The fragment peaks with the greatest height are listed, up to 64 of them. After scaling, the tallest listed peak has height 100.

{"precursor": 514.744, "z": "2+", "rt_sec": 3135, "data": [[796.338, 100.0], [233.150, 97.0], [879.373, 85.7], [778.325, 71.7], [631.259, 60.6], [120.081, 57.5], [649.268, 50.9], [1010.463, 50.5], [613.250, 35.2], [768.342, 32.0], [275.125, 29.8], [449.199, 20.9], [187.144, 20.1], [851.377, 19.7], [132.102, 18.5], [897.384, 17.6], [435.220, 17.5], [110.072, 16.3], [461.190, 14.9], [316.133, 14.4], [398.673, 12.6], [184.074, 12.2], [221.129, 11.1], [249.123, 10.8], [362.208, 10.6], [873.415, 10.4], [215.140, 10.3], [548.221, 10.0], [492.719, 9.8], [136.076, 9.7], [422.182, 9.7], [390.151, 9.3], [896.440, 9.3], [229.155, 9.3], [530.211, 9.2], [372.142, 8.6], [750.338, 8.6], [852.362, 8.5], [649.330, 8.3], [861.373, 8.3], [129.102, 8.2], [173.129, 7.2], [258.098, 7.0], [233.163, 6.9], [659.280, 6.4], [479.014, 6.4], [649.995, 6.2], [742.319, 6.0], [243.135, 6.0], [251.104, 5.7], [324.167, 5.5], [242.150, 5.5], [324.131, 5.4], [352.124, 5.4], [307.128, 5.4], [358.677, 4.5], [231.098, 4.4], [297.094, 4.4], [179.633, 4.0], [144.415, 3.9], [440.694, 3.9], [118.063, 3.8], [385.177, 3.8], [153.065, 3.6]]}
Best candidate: HHDASTFTI - 99%
Modified residues: none; Bonds covered: 7 of 8; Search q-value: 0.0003
Peak identities: y1 (132.102), y2 (233.150), b2 (275.125), b3 (390.151), b4 (461.190), b4^2 (231.098), b5 (548.221), b6 (649.268), b7 (796.338), b7^2 (398.673), b8 (897.384), b8^2 (449.199), y2-18 (215.140), y3-18 (362.208), y8-18 (873.415), b3-18 (372.142), b5-18 (530.211), b6-18 (631.259), b6-18^2 (316.133), b7-18 (778.325), b8-18 (879.373), a7 (768.342), internal TF-28 (221.129), internal TF (249.123), internal HDA (324.131), imm(H) (110.072), imm(F) (120.081)

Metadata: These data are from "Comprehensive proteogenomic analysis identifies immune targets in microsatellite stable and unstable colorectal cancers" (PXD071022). Source organism: Homo sapiens. The sample: material: primary tumor tissue (colon); clinical group: colorectal adenocarcinoma; extract: HLA class I peptides (W6/32 immunoprecipitation). The spectra come from peptides that were not subjected to protease digestion. Instrument for these spectra: Orbitrap Ascend.